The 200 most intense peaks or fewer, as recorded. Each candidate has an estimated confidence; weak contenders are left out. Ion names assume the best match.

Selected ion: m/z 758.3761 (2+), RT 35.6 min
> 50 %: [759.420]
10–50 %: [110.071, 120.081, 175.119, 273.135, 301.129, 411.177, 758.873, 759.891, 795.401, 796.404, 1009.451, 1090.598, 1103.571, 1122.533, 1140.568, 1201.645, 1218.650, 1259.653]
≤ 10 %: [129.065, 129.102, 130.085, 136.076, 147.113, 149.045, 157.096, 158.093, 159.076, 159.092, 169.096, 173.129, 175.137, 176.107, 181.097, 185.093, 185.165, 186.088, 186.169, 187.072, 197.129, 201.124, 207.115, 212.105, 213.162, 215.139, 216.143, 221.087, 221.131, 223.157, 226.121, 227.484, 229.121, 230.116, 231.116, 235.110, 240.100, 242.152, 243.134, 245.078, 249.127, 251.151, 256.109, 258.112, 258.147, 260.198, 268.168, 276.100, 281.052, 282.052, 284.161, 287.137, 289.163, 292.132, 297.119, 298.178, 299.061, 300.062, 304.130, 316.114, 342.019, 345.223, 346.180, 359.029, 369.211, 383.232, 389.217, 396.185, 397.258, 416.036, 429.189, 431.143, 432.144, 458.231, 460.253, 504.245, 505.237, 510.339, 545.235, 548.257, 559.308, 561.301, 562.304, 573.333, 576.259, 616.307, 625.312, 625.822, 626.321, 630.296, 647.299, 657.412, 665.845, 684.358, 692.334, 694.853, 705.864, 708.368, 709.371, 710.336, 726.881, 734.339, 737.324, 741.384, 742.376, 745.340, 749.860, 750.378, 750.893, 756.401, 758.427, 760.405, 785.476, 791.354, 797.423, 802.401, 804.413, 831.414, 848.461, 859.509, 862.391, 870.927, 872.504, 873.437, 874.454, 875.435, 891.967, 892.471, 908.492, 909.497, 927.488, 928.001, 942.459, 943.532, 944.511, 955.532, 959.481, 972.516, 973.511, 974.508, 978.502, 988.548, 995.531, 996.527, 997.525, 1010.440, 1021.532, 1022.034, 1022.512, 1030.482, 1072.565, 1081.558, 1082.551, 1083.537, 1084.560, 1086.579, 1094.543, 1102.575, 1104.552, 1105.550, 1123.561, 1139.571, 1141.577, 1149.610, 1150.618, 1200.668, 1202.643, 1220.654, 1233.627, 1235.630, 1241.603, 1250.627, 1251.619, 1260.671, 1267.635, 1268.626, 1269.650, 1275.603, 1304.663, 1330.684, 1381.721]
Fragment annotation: 175.119: y1, 120.081: Imm-F, 795.401: y7, 796.404: y7 13C, 1139.571: y11, 221.131: a2, 561.301: y5, 231.116: b2-18, 1082.551: y10, 908.492: y8, 708.368: y6, 625.312: y12-18^2, 460.253: y4, 749.860: p-17^2, 562.304: y5 13C, 791.354: b8-17, 158.093: y1-17, 249.127: b2, 978.502: y9-17, 389.217: y3, 1267.635: y12
Top hit: FTQGSSLSFTAVDR (confident)
Molecular formula: C66H102N18O23
Monoisotopic mass: 1514.7365 Da
Bond coverage: 10 of 13
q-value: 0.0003
Source protein: Inactive tyrosine-protein kinase 7 (PTK7, A0AAA9SE56)
Organism: Bos taurus
Observed mass: 1514.738 Da
Order not shown by the fragments: F1-T2, V12-D13

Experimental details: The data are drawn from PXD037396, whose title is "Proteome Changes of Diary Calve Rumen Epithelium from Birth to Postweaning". Sample source (organism): Bos taurus. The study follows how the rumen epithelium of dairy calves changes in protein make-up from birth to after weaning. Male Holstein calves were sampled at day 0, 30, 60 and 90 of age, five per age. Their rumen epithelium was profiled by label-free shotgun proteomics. Sample details: strain: Holstein; material: rumen epithelium. The peptides come from proteins digested with trypsin. These are HCD spectra acquired on Q Exactive HF.